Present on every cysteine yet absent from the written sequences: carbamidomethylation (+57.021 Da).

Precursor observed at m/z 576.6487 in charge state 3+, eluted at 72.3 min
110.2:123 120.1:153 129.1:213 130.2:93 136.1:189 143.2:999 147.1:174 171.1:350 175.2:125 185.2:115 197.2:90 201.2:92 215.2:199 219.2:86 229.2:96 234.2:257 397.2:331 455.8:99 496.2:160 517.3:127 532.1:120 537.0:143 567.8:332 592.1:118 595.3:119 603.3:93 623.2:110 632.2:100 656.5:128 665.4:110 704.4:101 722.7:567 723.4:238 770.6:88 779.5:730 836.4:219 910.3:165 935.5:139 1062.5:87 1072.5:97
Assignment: AVIDEQHVLQVVYSK
Confidence: confident
Mods: none; Molecular formula: C78H126N20O24; Theoretical neutral mass: 1726.9254 Da; Error: -0.6 ppm; Matched intensity: 72%; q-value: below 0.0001
Fragment matches:
H immonium: 110.2
y1-H2O+: 129.1
Y immonium: 136.1
a2+: 143.2
y1+: 147.1
b2+: 171.1
y2+: 234.2
y3+: 397.2
y4+: 496.2
y9++: 537.0
b10++: 567.8
y5+: 595.3
y11-H2O++ or b6+: 656.5
y11++: 665.4
y12++: 722.7
y6+: 723.4
y13-H2O++: 770.6
y13++: 779.5
y7+: 836.4
y8+: 935.5
y9+: 1072.5

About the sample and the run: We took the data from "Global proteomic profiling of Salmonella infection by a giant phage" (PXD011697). Species: Salmonella phage SPN3US. Sample details: material: cells; medium: M9CA medium with glucose. Peptides were generated by digestion with trypsin. Tandem mass spectra were obtained on Orbitrap Fusion Lumos. Fragment tolerance: 0.5 m/z.